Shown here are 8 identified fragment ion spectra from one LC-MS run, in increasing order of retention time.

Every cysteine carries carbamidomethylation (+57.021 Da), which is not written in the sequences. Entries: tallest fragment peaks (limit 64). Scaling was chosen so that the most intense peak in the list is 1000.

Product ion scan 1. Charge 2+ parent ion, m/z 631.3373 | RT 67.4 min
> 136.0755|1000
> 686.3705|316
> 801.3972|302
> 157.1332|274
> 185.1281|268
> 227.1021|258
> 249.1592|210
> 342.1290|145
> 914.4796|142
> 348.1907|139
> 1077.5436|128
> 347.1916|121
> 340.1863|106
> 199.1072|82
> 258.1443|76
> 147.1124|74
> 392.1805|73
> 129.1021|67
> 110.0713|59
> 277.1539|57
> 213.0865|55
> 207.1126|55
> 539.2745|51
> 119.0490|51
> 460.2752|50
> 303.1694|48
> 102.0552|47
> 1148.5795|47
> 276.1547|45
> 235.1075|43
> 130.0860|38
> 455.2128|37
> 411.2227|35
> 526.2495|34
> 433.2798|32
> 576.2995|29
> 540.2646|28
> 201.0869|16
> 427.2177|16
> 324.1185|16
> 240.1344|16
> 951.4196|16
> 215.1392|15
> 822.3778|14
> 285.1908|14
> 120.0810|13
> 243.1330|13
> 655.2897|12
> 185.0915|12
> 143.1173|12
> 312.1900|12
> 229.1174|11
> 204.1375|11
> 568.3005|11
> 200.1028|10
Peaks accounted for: 147.1124 is y1+ | 276.1547 is y2+ | 347.1916 is y3+ | 460.2752 is y4+ | 686.3705 is y6+ | 801.3972 is y7+ | 914.4796 is y8+ | 1077.5436 is y9+ | 539.2745 is y9++ | 1148.5795 is y10+ | 185.1281 is b2+ | 348.1907 is b3+ | 576.2995 is b5+ | 129.1021 is y1-H2O+ | 130.0860 is y1-NH3+ | 258.1443 is y2-H2O+ | 157.1332 is a2+ | 185.0915 is internal-DP-CO | 199.1072 is internal-PE-CO | 201.0869 is internal-AE | 207.1126 is internal-AY-CO | 213.0865 is internal-DP | 215.1392 is internal-EI-CO | 227.1021 is internal-PE | 229.1174 is internal-ID | 235.1075 is internal-AY | 243.1330 is internal-EI | 249.1592 is internal-YI-CO | 277.1539 is internal-YI | 324.1185 is internal-DPE-H2O | 340.1863 is internal-PEI | 342.1290 is internal-DPE | 392.1805 is internal-YID | 411.2227 is internal-PEIA | 455.2128 is internal-IDPE | 540.2646 is internal-PEIAE | 102.0552 is imm(E) | 136.0755 is imm(Y)
Proposed peptide: LAYIDPEIAEK
P(correct): 0.99
Modifications: none; Source protein: Stress-induced-phosphoprotein 1 (bma-sti-1, A0A0J9Y4X1); Neutral mass: 1260.660 Da

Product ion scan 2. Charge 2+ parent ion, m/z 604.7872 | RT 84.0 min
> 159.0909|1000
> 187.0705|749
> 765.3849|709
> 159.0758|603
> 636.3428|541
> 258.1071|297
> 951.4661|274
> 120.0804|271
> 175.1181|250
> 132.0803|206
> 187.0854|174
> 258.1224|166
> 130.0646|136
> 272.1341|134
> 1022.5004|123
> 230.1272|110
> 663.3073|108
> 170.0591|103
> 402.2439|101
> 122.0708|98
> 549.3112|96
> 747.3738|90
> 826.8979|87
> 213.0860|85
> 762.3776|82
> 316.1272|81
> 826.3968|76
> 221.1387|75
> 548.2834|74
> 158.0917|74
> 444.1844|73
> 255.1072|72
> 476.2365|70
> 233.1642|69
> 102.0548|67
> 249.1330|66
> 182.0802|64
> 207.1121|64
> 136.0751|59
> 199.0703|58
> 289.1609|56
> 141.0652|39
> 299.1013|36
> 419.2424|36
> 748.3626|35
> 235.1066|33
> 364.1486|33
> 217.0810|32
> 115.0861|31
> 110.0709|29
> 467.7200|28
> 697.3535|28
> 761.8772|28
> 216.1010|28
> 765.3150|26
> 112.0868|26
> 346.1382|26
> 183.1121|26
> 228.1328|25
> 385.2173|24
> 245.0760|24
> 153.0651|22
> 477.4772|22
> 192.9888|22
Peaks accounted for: 175.1181 is y1+ | 289.1609 is y2+ | 402.2439 is y3+ | 549.3112 is y4+ | 636.3428 is y5+ | 765.3849 is y6+ | 951.4661 is y7+ | 476.2365 is y7++ | 1022.5004 is y8+ | 187.0705 is b2+ | 258.1071 is b3+ | 444.1844 is b4+ | 158.0917 is y1-NH3+ | 272.1341 is y2-NH3+ | 385.2173 is y3-NH3+ | 747.3738 is y6-H2O+ | 748.3626 is y6-NH3+ | 467.7200 is y7-NH3++ | 159.0758 is a2+ | 199.0703 is internal-ES-H2O | 207.1121 is internal-SF-CO | 217.0810 is internal-ES | 228.1328 is internal-IN | 230.1272 is internal-AW-CO | 235.1066 is internal-SF | 258.1224 is internal-AW | 316.1272 is internal-WE | 346.1382 is internal-ESF-H2O | 364.1486 is internal-ESF | 102.0548 is imm(E) | 112.0868 is imm(R-NH3) | 120.0804 is imm(F) | 159.0909 is imm(W)
Proposed peptide: DAAWESFINR
P(correct): 0.99
Modifications: none; Source protein: Uridine 5'-monophosphate synthase (bma-umps-1, A0A0J9Y162); Neutral mass: 1207.560 Da

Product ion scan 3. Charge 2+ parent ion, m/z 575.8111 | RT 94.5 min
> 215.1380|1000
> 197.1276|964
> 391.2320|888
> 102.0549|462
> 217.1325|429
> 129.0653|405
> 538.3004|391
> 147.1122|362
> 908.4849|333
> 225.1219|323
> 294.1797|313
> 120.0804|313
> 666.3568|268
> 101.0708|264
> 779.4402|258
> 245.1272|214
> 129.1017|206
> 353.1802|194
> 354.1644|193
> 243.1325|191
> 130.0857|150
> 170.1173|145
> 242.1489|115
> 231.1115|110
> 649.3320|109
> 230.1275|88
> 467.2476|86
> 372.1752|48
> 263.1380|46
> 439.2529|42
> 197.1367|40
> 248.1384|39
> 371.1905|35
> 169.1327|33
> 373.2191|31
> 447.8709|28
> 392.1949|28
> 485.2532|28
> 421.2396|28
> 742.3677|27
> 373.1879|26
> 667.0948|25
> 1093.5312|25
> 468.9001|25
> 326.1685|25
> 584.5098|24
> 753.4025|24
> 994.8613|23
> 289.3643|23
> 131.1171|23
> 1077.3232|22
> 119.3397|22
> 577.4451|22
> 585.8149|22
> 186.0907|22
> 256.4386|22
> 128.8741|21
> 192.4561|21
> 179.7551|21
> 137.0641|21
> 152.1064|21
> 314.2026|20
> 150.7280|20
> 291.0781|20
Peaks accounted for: 147.1122 is y1+ | 294.1797 is y2+ | 391.2320 is y3+ | 538.3004 is y4+ | 666.3568 is y5+ | 779.4402 is y6+ | 908.4849 is y7+ | 243.1325 is b2+ | 372.1752 is b3+ | 485.2532 is b4+ | 129.1017 is y1-H2O+ | 130.0857 is y1-NH3+ | 373.2191 is y3-H2O+ | 649.3320 is y5-NH3+ | 225.1219 is b2-H2O+ | 354.1644 is b3-H2O+ | 467.2476 is b4-H2O+ | 742.3677 is b6-H2O+ | 102.0549 is a1+ | 215.1380 is a2+ | 217.1325 is internal-FP-CO | 242.1489 is internal-IQ | 245.1272 is internal-FP | 353.1802 is internal-EIQ-H2O | 371.1905 is internal-EIQ | 373.1879 is internal-QFP | 392.1949 is internal-FPF | 101.0708 is imm(Q) | 120.0804 is imm(F)
Proposed peptide: EIEIQFPFK
P(correct): 0.99
Modifications: none; Source protein: Galectin (Bm2916, A0A0K0J811); Neutral mass: 1149.608 Da

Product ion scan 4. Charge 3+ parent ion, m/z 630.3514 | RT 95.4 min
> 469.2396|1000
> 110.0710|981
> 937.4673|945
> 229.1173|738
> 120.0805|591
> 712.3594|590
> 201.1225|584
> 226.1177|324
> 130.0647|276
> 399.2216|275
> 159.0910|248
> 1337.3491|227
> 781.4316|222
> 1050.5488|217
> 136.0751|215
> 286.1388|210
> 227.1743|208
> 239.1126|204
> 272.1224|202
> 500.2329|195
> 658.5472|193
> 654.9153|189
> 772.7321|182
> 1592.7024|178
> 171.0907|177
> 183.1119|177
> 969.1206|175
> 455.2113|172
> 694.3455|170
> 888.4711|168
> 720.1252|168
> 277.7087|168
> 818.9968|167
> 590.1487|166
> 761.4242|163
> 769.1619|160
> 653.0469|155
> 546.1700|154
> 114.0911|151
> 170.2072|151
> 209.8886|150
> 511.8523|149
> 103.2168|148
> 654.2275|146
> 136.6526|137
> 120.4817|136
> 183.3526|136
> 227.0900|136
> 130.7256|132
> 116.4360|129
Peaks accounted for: 712.3594 is y6+ | 937.4673 is y8+ | 469.2396 is y8++ | 1050.5488 is y9+ | 781.4316 is y14++ | 888.4711 is y16++ | 229.1173 is b2+ | 500.2329 is b5+ | 694.3455 is y6-H2O+ | 201.1225 is a2+ | 226.1177 is internal-PQ | 227.1743 is internal-LL | 239.1126 is internal-TH | 272.1224 is internal-DVG | 286.1388 is internal-GDL | 399.2216 is internal-GDLL | 110.0710 is imm(H)
Proposed peptide: IDVGDLLIIPQPTHTEK
P(correct): 0.90
Modifications: none; Neutral mass: 1888.032 Da

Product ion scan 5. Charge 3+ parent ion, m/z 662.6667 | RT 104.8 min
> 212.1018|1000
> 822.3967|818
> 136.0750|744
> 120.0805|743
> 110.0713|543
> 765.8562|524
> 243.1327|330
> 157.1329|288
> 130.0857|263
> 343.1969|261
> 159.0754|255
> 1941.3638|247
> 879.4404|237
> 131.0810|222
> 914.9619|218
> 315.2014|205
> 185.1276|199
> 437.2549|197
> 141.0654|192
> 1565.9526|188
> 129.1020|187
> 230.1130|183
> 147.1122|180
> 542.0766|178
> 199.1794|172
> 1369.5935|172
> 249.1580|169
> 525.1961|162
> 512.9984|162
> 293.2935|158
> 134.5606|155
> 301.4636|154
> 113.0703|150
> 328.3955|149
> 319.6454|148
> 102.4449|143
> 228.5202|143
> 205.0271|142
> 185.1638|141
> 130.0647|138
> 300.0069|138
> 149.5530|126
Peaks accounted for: 147.1122 is y1+ | 765.8562 is y12++ | 822.3967 is y13++ | 159.0754 is b2+ | 230.1130 is b3+ | 343.1969 is b4+ | 129.1020 is y1-H2O+ | 130.0857 is y1-NH3+ | 141.0654 is b2-H2O+ | 212.1018 is b3-H2O+ | 131.0810 is a2+ | 315.2014 is a4+ | 157.1329 is internal-AI-CO | 185.1276 is internal-AI | 243.1327 is internal-LE | 110.0713 is imm(H) | 120.0805 is imm(F) | 136.0750 is imm(Y)
Proposed peptide: ASAILEYLETHYATFEK
P(correct): 0.90
Modifications: none; Source protein: COP9 signalosome complex subunit 3 (Bma-csn-3, A0A0K0IN04); Neutral mass: 1984.978 Da

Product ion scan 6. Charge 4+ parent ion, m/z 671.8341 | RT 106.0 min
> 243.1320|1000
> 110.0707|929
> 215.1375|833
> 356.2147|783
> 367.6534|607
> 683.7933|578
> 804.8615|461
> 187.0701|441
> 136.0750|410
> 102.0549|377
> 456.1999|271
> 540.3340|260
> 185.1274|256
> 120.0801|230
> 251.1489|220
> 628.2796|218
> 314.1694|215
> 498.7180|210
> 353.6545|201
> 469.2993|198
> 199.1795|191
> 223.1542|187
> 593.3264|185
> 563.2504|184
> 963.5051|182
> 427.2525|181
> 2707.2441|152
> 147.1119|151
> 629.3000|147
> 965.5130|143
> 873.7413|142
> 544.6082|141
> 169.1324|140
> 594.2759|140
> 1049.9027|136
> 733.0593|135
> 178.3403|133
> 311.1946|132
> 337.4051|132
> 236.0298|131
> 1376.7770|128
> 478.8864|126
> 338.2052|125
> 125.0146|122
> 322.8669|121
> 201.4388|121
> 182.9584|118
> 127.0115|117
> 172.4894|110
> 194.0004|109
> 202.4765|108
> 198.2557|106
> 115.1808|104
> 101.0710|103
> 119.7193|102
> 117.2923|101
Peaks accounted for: 147.1119 is y1+ | 593.3264 is y5+ | 963.5051 is y9+ | 251.1489 is b2+ | 367.6534 is b6++ | 498.7180 is b8++ | 683.7933 is b11++ | 456.1999 is b11+++ | 804.8615 is b13++ | 223.1542 is a2+ | 314.1694 is internal-EAL | 338.2052 is internal-IEL-H2O | 356.2147 is internal-IEL | 101.0710 is imm(Q) | 102.0549 is imm(E) | 110.0707 is imm(H) | 120.0801 is imm(F) | 136.0750 is imm(Y)
Proposed peptide: HIDCAHVYQNQIELGEALAEVFK
P(correct): 0.90
Modifications: only the fixed ones; Source protein: Bm6484 (Bm6484, A0A0I9N5J6); Neutral mass: 2683.307 Da

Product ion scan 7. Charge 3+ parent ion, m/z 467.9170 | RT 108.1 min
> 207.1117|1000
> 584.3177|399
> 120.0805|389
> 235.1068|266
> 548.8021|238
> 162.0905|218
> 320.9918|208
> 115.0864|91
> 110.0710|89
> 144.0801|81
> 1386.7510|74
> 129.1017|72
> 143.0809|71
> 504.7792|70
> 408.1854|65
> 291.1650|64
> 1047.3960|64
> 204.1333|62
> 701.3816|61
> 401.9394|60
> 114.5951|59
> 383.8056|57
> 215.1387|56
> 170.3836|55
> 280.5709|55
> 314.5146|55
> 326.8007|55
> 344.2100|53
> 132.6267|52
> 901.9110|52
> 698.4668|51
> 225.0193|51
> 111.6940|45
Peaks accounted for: 204.1333 is y2+ | 291.1650 is y3+ | 548.8021 is y10++ | 584.3177 is y11++ | 235.1068 is b2+ | 129.1017 is y1-H2O+ | 207.1117 is a2+ | 115.0864 is internal-AA-CO | 143.0809 is internal-AA | 110.0710 is imm(H) | 120.0805 is imm(F)
Proposed peptide: SFAAELEHLLSGK
P(correct): 0.90
Modifications: none; Source protein: HECT-type E3 ubiquitin transferase (Bma-eel-1, A0A1P6CAY5); Neutral mass: 1400.729 Da

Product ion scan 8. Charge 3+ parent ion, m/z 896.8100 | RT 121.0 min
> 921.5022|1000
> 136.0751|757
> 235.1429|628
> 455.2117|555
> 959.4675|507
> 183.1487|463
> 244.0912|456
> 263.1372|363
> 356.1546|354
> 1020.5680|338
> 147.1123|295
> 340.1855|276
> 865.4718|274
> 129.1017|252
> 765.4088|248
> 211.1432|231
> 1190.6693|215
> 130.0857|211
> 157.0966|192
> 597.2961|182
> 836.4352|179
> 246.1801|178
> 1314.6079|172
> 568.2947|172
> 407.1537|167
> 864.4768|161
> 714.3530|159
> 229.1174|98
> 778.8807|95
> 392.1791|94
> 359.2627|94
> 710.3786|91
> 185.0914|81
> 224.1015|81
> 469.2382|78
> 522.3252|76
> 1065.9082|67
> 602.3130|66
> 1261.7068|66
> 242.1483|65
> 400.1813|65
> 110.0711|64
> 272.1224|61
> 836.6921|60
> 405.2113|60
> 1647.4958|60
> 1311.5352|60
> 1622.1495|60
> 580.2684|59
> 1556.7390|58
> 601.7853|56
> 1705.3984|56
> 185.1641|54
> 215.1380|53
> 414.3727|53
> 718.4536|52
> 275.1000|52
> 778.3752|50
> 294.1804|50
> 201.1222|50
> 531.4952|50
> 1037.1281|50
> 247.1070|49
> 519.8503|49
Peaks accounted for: 147.1123 is y1+ | 246.1801 is y2+ | 359.2627 is y3+ | 522.3252 is y4+ | 765.4088 is y6+ | 864.4768 is y7+ | 921.5022 is y8+ | 1020.5680 is y9+ | 1190.6693 is y11+ | 1261.7068 is y12+ | 865.4718 is y17++ | 263.1372 is b2+ | 392.1791 is b3+ | 602.3130 is b5+ | 959.4675 is b8+ | 1314.6079 is b12+ | 129.1017 is y1-H2O+ | 130.0857 is y1-NH3+ | 235.1429 is a2+ | 157.0966 is internal-VG | 183.1487 is internal-PI-CO | 185.0914 is internal-PS | 201.1222 is internal-VE-CO | 211.1432 is internal-PI | 229.1174 is internal-VE | 242.1483 is internal-IAG | 244.0912 is internal-DQ | 272.1224 is internal-GVD | 340.1855 is internal-EPI | 356.1546 is internal-PSGN | 400.1813 is internal-GVDQ | 405.2113 is internal-QYL | 407.1537 is internal-DQY | 455.2117 is internal-PIED | 469.2382 is internal-PSGNI | 568.2947 is internal-PIEDI | 136.0751 is imm(Y)
Proposed peptide: YVEPIEDIPSGNIAGLVGVDQYLVK
P(correct): 0.99
Modifications: none; Source protein: BMA-EEF-2 (bma-eef-2, A0A0H5S693); Neutral mass: 2687.408 Da

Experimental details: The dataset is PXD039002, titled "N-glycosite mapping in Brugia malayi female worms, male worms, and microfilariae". Species sampled: Brugia malayi. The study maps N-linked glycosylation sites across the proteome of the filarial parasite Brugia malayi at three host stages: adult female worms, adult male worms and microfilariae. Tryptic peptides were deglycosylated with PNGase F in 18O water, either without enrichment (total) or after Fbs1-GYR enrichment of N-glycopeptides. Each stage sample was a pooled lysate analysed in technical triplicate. The sample: material: whole worms; time: adult female; treatment: PNGase F deglycosylation in 18O water; extract: total tryptic peptides (no enrichment). The enzyme used for digestion was trypsin. Mass spectrometer Q Exactive, fragmentation HCD.